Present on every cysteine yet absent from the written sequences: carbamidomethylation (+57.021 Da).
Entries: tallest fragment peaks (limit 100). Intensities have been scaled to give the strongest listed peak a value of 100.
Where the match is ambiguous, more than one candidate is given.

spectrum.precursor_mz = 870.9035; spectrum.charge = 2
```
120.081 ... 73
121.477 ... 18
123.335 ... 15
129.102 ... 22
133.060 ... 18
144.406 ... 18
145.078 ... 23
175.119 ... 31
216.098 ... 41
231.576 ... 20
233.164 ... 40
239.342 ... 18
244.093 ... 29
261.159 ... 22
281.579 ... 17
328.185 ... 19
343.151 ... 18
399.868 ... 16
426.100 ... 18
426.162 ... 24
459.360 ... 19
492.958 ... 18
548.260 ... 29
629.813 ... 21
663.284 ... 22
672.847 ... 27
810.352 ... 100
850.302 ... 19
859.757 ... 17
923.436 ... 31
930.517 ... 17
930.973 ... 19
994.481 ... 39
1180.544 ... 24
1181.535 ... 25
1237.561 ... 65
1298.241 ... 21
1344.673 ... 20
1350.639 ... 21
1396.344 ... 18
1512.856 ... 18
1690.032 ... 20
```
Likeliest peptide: LFDQGGEAIFDQMNR
Conf.: 0.99
Mods: none
Formula: C75H113N21O25S
Intensity explained: 49%
Cleavages seen: 9 of 14
Protein match: Complex III subunit 9 (UQCR10, A0A0F6MX30)
Location: 32-46
Observed mass: 1739.792 Da
Matched peaks: imm F (120.081), y1 (175.119), int(DQ-CO) (216.098), a2 (233.164), int(DQ) (244.093), b2 (261.159), y4 (548.260), y5 (663.284), y6 (810.352), y7 (923.436), y8 (994.481), y10 (1180.544), y11 (1237.561)

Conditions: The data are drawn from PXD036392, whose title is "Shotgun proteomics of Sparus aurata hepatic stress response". Sample species: Sparus aurata. Sample details: material: liver; trial: overcrowding; time: 54 days. Enzyme used for proteolysis: trypsin. Data acquired on Q Exactive.